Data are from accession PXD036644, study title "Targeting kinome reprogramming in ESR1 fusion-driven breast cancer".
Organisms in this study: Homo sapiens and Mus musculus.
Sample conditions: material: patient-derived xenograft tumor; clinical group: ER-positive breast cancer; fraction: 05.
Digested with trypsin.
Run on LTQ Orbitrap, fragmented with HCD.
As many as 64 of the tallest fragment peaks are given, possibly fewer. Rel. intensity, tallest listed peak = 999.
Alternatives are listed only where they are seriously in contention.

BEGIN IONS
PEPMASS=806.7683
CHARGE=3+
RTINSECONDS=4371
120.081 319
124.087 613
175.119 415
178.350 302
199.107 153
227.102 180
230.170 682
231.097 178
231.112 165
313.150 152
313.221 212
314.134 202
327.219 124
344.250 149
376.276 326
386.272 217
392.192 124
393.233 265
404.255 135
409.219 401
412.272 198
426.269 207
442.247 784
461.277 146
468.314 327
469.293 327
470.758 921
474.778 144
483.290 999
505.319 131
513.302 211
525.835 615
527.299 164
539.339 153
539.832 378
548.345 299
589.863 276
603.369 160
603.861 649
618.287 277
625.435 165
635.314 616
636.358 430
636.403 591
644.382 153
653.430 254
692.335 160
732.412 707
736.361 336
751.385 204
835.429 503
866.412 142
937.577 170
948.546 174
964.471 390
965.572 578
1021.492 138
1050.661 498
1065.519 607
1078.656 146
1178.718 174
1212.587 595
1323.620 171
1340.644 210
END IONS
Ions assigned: y1+ = 175.119, y3+ = 409.219, y5+ = 635.314, y6+ = 736.361, y7+ = 835.429, y8+ = 964.471, y9+ = 1065.519, y10+ = 1212.587, y11+ = 1340.644, b1+ = 386.272, b4+ = 653.430, b4++ = 327.219, b6++ = 426.269, b7+ = 965.572, b7++ = 483.290, b8+ = 1078.656, b8++ = 539.832, b9++ = 603.861, y3-NH3+ = 392.192, y5-NH3+ = 618.287, y11-NH3+ = 1323.620, b2-NH3+ = 468.314, b4-NH3+ = 636.403, b7-NH3+ = 948.546, b7-NH3++ = 474.778, a4+ = 625.435, a7+ = 937.577, a8+ = 1050.661, PT internal = 199.107, PE internal = 227.102, TE internal = 231.097, PTN internal = 313.150, PES internal = 314.134, F immonium = 120.081, whole tag = 230.170
Ranked matches:
#1 (+229.16)-RVPAPTNLQFTEVTPESFR (0.99)
Modified residues: a TMT 6/10/11-plex tag on the N-terminus
Error: -3.1 ppm
Matched intensity: 58%
Cleavages seen: 13 of 18
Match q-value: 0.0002
Taxon: Mus musculus
Observed mass: 2417.283 Da
Order not fixed by the main ion series: V2-A4, P5-T6, P15-E16, S17-F18